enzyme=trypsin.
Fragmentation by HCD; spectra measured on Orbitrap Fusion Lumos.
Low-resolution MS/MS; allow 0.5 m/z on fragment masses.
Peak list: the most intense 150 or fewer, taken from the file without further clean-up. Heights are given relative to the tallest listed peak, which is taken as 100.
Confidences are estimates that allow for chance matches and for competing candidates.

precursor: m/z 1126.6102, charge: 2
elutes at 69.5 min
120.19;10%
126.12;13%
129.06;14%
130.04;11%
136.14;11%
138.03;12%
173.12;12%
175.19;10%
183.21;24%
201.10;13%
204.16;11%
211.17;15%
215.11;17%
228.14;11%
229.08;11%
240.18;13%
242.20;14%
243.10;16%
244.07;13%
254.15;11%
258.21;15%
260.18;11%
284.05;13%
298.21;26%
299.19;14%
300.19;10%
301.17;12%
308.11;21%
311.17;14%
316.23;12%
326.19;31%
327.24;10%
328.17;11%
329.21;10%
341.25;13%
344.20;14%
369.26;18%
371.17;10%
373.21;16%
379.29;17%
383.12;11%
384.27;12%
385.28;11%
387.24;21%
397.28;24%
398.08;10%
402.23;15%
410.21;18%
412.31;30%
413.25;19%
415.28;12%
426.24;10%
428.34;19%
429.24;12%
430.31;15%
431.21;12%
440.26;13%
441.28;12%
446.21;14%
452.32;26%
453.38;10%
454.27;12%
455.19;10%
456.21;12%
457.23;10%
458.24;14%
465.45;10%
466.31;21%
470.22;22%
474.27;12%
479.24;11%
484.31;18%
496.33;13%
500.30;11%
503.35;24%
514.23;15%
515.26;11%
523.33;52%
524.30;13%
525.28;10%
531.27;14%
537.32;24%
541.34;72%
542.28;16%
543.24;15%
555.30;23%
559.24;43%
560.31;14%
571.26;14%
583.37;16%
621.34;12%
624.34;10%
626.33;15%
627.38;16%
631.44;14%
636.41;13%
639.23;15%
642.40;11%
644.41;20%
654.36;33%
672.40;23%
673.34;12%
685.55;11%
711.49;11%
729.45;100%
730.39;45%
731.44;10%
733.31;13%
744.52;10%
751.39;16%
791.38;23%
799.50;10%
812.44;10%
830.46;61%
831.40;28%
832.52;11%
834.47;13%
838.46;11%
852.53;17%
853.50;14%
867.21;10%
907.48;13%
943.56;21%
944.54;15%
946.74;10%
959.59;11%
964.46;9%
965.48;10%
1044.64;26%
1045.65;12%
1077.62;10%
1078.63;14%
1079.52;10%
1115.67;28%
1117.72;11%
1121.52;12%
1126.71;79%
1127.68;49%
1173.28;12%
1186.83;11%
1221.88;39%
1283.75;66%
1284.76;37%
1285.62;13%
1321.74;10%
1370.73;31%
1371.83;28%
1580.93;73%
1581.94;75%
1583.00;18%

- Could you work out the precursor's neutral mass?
  2251.206 Da, the result of (m/z minus 1.00728) times 2.

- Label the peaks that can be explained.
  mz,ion
260.18,y_2
446.21,y_3
503.35,y_4
729.45,y_6
830.46,y_7
943.56,y_8
1044.64,y_9
1115.67,y_10
1186.83,y_11
1283.75,y_12
1370.73,y_13
1580.93,y_15
243.10,b_2
344.20,b_3
415.28,b_4
559.24,b_6
672.40,b_7
242.20,y_2-H2O
428.34,y_3-H2O
812.44,y_7-H2O
326.19,b_3-H2O
397.28,b_4-H2O
484.31,b_5-H2O
541.34,b_6-H2O
654.36,b_7-H2O
751.39,b_8-H2O
215.11,a_2
316.23,a_3
387.24,a_4
474.27,a_5
644.41,a_7
1117.72,parent-H2O++
542.28,b_6-H2O iso1
560.31,b_6 iso1
673.34,b_7 iso1
730.39,y_6 iso1
831.40,y_7 iso1
944.54,y_8 iso1
1045.65,y_9 iso1
1284.76,y_12 iso1
1371.83,y_13 iso1
1581.94,y_15 iso1

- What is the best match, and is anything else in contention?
  ELTASGIPISPAATITPEGWLK [almost certain, 99%]

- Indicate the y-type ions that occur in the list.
  y2, y3, y4, y6, y7, y8, y9, y10, y11, y12, y13 and y15.

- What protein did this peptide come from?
  Uncharacterized protein (A0A913YSV5), residues 259 to 280.

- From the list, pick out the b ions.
  b2, b3, b4, b6 and b7.